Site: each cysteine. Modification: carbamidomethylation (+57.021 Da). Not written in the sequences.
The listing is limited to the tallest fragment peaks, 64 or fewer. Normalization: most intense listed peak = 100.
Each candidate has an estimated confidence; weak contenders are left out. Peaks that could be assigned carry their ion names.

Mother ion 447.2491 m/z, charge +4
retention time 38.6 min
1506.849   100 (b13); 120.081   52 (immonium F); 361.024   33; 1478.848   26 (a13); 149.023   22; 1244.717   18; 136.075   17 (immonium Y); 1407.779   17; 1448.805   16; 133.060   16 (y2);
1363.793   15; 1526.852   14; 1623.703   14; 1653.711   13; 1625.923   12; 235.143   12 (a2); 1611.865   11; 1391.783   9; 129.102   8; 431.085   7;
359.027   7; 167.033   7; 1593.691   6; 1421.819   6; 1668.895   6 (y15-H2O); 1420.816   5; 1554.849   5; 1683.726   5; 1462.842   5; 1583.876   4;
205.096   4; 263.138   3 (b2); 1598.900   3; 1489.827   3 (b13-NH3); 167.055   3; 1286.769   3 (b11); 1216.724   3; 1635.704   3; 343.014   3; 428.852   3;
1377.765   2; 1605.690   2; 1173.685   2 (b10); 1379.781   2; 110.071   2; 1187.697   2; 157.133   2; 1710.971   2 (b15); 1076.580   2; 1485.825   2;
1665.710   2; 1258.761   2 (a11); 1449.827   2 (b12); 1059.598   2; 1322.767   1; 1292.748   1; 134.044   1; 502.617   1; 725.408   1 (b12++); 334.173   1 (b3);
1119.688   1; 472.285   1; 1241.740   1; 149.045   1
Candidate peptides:
  VYALKRQGRTLYGFGG - 99%
Modifications: none; Formula: C82H128N24O21; Precursor mass error: -0.7 ppm; Intensity explained: 44%; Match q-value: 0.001; Precursor neutral mass: 1784.967 Da; Residues the ladder does not order: V1-Y2, L4-T10

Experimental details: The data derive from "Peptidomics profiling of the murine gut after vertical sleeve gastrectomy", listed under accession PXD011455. The analysed material came from Mus musculus. The study asks whether raised plasma GLP-1 and PYY after bariatric surgery come from changes in gut hormone production. Peptides were profiled in stomach, intestinal regions and pancreas of mice after vertical sleeve gastrectomy or sham surgery. Recorded for this sample: extract: 80% acetonitrile supernatant, HLB solid phase extraction, reduced and alkylated peptides. A protease was not used on the sample before the peptides were measured. The measurements were made on Q Exactive.